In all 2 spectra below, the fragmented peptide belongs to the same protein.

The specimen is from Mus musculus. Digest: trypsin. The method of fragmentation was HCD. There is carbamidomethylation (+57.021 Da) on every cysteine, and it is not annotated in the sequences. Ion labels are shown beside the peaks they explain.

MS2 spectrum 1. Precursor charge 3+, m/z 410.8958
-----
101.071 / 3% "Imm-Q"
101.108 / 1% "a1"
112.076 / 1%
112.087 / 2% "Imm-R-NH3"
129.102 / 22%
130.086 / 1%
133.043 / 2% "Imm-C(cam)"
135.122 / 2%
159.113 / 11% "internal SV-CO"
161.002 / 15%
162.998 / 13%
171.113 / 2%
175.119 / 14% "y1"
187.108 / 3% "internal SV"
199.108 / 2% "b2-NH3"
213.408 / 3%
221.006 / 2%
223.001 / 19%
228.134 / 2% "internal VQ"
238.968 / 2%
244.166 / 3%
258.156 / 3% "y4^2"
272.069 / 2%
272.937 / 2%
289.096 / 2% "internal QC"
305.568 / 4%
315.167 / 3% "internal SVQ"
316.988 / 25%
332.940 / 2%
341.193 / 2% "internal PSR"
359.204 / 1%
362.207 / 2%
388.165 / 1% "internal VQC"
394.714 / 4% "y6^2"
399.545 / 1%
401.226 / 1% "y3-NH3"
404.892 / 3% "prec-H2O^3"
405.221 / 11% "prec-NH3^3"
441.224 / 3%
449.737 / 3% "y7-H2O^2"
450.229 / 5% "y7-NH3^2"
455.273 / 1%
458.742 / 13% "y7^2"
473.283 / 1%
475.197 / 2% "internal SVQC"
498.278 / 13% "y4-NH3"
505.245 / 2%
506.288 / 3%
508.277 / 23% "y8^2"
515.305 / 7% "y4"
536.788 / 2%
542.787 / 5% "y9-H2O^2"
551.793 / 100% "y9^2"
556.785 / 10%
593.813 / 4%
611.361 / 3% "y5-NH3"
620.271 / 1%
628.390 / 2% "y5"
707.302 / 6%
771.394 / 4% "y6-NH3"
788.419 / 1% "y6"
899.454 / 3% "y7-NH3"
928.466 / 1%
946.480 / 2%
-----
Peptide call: KSVQCLPSRR
Chance of being right: 99%

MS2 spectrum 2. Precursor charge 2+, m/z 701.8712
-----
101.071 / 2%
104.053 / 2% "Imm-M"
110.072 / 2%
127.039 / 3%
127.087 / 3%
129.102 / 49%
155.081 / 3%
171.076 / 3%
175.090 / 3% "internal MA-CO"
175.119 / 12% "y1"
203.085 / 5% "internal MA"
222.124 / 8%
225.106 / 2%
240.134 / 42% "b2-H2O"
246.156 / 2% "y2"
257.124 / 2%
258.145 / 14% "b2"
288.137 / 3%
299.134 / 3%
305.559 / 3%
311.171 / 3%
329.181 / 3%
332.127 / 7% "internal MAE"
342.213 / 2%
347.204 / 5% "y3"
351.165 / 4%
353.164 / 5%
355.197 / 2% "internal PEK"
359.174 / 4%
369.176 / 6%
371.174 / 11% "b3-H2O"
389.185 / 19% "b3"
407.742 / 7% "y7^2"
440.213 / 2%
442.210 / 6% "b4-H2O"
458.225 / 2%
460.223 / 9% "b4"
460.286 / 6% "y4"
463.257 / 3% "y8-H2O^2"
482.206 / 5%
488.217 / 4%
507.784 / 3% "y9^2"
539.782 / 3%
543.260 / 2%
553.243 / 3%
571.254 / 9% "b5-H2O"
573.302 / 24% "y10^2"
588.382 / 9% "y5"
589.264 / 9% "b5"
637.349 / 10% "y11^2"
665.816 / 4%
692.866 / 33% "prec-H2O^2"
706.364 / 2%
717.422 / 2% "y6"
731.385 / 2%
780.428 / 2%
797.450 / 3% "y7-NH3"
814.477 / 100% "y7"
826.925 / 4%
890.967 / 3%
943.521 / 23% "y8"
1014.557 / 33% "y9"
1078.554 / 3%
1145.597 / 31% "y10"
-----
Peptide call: EKMAEPEKLTAR
Chance of being right: 99%

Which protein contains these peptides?
Sushi repeat-containing protein SRPX2 (Srpx2, Q8R054).

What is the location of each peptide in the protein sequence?
KSVQCLPSRR (104-113), EKMAEPEKLTAR (194-205).

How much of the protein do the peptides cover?
5% of the sequence (22 out of 468 residues).